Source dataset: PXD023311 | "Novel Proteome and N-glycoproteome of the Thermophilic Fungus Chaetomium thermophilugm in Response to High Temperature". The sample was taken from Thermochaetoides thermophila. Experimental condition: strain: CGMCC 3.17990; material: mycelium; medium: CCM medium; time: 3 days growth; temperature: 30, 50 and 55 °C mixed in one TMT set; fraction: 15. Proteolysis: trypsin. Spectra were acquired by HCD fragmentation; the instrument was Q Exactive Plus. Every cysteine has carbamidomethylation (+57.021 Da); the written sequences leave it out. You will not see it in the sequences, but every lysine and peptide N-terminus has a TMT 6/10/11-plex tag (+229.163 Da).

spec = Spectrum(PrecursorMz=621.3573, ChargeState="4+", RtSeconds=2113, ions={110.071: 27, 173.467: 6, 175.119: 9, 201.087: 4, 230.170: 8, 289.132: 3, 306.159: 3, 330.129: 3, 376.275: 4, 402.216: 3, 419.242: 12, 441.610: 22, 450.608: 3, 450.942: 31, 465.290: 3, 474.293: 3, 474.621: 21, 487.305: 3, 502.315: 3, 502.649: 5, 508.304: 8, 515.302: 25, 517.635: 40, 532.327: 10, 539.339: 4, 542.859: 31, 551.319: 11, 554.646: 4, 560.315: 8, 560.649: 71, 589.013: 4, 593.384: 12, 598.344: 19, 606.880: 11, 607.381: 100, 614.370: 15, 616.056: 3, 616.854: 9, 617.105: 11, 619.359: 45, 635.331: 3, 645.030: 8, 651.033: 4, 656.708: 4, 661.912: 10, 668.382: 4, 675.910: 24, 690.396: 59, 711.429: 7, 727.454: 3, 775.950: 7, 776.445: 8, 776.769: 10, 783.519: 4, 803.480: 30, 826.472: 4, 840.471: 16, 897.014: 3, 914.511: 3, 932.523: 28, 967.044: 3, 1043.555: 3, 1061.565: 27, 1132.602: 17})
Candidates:
* LGDVLKEHAEELASILMR (99%)
Elemental formula: C104[13C]8H190N26[15N]2O32S
Monoisotopic mass: 2481.4031 Da
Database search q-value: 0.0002
Organism: Chaetomium thermophilum
Precursor neutral mass: 2481.400 Da
Order not shown by the fragments: L1-D3
Assigned peaks:
175.119	y1 +R
306.159	y2 +M
419.242	y3 +L
532.327	y4 +I
619.359	y5 +S
690.396	y6 +A
803.480	y7 +L
932.523	y8 +E
1061.565	y9 +E
1132.602	y10 +A
635.331	y11(2+) +H
656.708	y15(3+)
515.302	b3 +LGD
614.370	b4 +V
727.454	b5 +L
542.859	b6(2+) +K
607.381	b7(2+) +E
675.910	b8(2+) +H
450.942	b8(3+)
711.429	b9(2+) +A
474.621	b9(3+)
775.950	b10(2+) +E
517.635	b10(3+)
840.471	b11(2+) +E
560.649	b11(3+)
897.014	b12(2+) +L
598.344	b12(3+)
651.033	b14(3+) +AS
289.132	y2-17
402.216	y3-17
914.511	y8-18
1043.555	y9-18
967.044	b14-18(2+)
487.305	a3
616.854	prec-18(4+)
617.105	prec-17(4+)
201.087	internal AE
330.129	internal AEE
110.071	H immonium
230.170	whole tag
776.445	b10(2+)+i